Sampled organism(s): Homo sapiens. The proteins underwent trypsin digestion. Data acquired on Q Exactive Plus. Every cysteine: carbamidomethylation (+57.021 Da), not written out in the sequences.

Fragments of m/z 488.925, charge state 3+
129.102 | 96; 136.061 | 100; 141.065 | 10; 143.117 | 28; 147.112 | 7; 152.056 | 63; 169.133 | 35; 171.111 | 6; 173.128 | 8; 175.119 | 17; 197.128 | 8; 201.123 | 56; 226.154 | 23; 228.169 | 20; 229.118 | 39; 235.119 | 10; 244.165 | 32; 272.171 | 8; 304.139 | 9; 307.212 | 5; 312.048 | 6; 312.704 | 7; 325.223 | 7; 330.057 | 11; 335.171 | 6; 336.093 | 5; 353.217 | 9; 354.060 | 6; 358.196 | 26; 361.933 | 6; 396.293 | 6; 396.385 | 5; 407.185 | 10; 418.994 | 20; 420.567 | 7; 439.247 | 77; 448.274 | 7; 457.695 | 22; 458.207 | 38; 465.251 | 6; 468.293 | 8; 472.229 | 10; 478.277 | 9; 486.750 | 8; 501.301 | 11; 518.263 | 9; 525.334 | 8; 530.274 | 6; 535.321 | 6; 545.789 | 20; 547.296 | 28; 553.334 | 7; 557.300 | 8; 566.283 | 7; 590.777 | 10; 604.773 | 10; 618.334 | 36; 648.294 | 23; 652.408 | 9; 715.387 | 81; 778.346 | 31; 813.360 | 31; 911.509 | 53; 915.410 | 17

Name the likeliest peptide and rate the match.
VEVKPVPAS(+79.97)PHPK - very strong, 99%

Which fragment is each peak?
129.10: y1-H2O, 147.11: y1, 201.12: a2, 226.15: y2-H2O, 229.12: b2, 244.17: y2, 325.22: int. VKP, 336.09: int. PAS(+79.97), 358.20: y7-H3PO4²⁺, 407.19: y7²⁺, 478.28: y4, 535.32: b5-H2O, 547.30: y5-H3PO4, 553.33: b5, 618.33: y6-H3PO4, 652.41: b6, 715.39: y7-H3PO4, 813.36: y7, 911.51: y9-H3PO4

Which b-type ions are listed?
b2, b5 and b6.

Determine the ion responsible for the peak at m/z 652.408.
At m/z 652.408: b6, corresponding to the first 6 residues (VEVKPV), charge 1+.